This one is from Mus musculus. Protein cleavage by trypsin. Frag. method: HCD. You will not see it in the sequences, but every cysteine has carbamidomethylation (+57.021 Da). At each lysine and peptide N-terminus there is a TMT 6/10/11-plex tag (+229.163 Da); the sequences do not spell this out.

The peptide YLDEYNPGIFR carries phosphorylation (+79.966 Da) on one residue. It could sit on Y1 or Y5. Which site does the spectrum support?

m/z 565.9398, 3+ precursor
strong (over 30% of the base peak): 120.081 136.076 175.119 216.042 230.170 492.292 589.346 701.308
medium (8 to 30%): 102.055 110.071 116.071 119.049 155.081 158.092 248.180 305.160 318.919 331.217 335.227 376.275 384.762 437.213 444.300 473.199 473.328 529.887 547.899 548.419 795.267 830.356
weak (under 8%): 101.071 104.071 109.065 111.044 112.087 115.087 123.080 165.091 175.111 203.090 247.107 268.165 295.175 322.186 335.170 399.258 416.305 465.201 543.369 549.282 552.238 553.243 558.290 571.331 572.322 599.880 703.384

The modification resides on Y1; written in full, Y[Phospho]LDEYNPGIFR. Modification at Y1 explains b1 at 473.199, b3 at 701.308 and b4 at 830.356; modification at Y5 does not.

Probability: 0.99
Explained peaks: 175.119 [y1] | 322.186 [y2] | 492.292 [y4] | 589.346 [y5] | 295.175 [y5^2] | 703.384 [y6] | 473.199 [b1] | 701.308 [b3] | 830.356 [b4] | 158.092 [y1-NH3] | 305.160 [y2-NH3] | 572.322 [y5-NH3] | 558.290 [a2] | 155.081 [int(PG)] | 268.165 [int(PGI)] | 102.055 [E immonium] | 112.087 [R-NH3 immonium] | 120.081 [F immonium] | 136.076 [Y immonium] | 216.042 [Y(ph) immonium] | 230.170 [cleaved tag]